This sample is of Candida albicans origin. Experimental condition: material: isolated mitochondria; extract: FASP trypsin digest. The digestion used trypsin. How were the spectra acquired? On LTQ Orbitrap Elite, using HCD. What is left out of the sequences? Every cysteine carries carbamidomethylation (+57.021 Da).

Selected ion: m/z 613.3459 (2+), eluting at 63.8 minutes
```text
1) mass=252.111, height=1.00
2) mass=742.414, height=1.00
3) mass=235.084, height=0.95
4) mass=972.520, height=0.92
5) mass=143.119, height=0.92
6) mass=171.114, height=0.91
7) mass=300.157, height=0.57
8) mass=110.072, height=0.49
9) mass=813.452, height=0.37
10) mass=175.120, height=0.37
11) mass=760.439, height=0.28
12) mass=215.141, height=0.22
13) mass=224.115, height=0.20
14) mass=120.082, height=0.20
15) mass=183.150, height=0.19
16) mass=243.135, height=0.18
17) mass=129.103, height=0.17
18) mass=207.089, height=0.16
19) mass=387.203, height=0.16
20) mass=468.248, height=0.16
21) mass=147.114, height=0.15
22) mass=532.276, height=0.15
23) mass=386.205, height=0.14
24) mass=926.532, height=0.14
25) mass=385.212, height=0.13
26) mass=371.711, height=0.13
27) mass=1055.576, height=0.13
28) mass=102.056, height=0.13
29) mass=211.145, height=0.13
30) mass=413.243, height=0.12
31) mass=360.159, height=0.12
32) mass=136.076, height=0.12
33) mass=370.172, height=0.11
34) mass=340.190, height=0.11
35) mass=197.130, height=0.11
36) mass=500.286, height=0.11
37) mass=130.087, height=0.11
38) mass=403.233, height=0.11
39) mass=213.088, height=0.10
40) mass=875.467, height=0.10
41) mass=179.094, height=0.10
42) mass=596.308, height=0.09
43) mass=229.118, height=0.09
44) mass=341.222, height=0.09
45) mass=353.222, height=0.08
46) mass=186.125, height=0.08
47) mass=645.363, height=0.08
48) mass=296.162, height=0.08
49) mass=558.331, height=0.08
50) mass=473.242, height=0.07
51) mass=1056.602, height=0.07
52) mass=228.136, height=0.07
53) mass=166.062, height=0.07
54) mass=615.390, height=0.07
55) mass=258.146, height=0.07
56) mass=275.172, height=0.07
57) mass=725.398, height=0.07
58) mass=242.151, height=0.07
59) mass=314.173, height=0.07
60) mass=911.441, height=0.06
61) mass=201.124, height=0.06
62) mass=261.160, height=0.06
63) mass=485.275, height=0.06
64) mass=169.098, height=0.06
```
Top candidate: AVELAPLEQQK
Estimated confidence: 0.99
Chemical formula: C54H92N14O18
Precursor mass error: +4.8 ppm
Intensity explained: 44%
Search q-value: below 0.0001
Protein match: Mis12p (MIS12, A0A1D8PRL4)
Taxon: Candida albicans
Order taken from the database: A1-V2
Peak assignments:
```text
1) mass=252.111, height=1.00 ?
2) mass=742.414, height=1.00 y_6
3) mass=235.084, height=0.95 ?
4) mass=972.520, height=0.92 ?
5) mass=143.119, height=0.92 a_2
6) mass=171.114, height=0.91 b_2
7) mass=300.157, height=0.57 b_3
8) mass=110.072, height=0.49 ?
9) mass=813.452, height=0.37 y_7
10) mass=175.120, height=0.37 ?
11) mass=760.439, height=0.28 ?
12) mass=215.141, height=0.22 ?
13) mass=224.115, height=0.20 ?
14) mass=120.082, height=0.20 ?
15) mass=183.150, height=0.19 ?
16) mass=243.135, height=0.18 ?
17) mass=129.103, height=0.17 y_1-H2O
18) mass=207.089, height=0.16 ?
19) mass=387.203, height=0.16 ?
20) mass=468.248, height=0.16 internal PLEQ
21) mass=147.114, height=0.15 y_1
22) mass=532.276, height=0.15 y_4
23) mass=386.205, height=0.14 y_3-NH3
24) mass=926.532, height=0.14 y_8
25) mass=385.212, height=0.13 ?
26) mass=371.711, height=0.13 y_6 2+
27) mass=1055.576, height=0.13 y_9
28) mass=102.056, height=0.13 Imm-E
29) mass=211.145, height=0.13 ?
30) mass=413.243, height=0.12 b_4
31) mass=360.159, height=0.12 ?
32) mass=136.076, height=0.12 ?
33) mass=370.172, height=0.11 ?
34) mass=340.190, height=0.11 internal PLE
35) mass=197.130, height=0.11 ?
36) mass=500.286, height=0.11 ?
37) mass=130.087, height=0.11 y_1-NH3
38) mass=403.233, height=0.11 y_3
39) mass=213.088, height=0.10 ?
40) mass=875.467, height=0.10 ?
41) mass=179.094, height=0.10 ?
42) mass=596.308, height=0.09 internal PLEQQ
43) mass=229.118, height=0.09 ?
44) mass=341.222, height=0.09 ?
45) mass=353.222, height=0.08 ?
46) mass=186.125, height=0.08 ?
47) mass=645.363, height=0.08 y_5
48) mass=296.162, height=0.08 internal ELA-H2O
49) mass=558.331, height=0.08 ?
50) mass=473.242, height=0.07 ?
51) mass=1056.602, height=0.07 ?
52) mass=228.136, height=0.07 ?
53) mass=166.062, height=0.07 ?
54) mass=615.390, height=0.07 ?
55) mass=258.146, height=0.07 y_2-NH3
56) mass=275.172, height=0.07 y_2
57) mass=725.398, height=0.07 ?
58) mass=242.151, height=0.07 ?
59) mass=314.173, height=0.07 internal ELA
60) mass=911.441, height=0.06 ?
61) mass=201.124, height=0.06 ?
62) mass=261.160, height=0.06 ?
63) mass=485.275, height=0.06 ?
64) mass=169.098, height=0.06 ?
```
Probable second peptide in the scan: NHPDFILPDR [z=2] - y_1 (175.120), b_2 (252.111), y_3 (387.203), y_4 (500.286), y_6 (760.439), y_7 (875.467), y_8 (972.520)